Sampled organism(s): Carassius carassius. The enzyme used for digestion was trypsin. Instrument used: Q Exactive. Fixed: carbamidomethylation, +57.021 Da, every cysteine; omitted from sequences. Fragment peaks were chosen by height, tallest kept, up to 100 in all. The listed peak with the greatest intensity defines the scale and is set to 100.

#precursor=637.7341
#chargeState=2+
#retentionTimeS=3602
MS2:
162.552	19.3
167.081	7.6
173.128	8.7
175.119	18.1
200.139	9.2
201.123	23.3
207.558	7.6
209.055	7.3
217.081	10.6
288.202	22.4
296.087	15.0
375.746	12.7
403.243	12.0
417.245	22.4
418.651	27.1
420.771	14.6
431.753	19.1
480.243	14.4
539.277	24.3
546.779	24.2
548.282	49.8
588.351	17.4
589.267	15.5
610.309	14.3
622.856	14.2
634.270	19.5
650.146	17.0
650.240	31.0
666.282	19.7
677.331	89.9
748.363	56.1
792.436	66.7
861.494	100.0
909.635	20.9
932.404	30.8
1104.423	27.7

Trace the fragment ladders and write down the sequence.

Precursor (2+) at m/z 637.7341: neutral mass 1273.454 Da.

y series, C-terminal end first, starting from the mass of water plus a proton (19.018):
y1 175.119: +156.101 = R
y2 288.202: +113.083 = L/I
y3 417.245: +129.043 = E
y4 548.282: +131.037 = M
y5 677.331: +129.049 = E
y6 748.363: +71.032 = A
The whole peptide (MH+) lies 526.10 above the last y ion, matching an unresolved gap

Together the steps give [526.10 Da]AEMELR, with each open stretch written as its mass. L = Leu or Ile.

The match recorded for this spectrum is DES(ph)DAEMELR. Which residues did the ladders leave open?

526.10 = DES(ph)D (calculated 526.095)
The whole peptide comes to 1273.453 Da, against 1273.454 measured.

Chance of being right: 99%
Assigned peaks: 677.331 -> y5 | 748.363 -> y6 | 548.282 -> y4 | 932.404 -> y8-H3PO4 | 288.202 -> y2 | 417.245 -> y3 | 175.119 -> y1 | 217.081 -> a2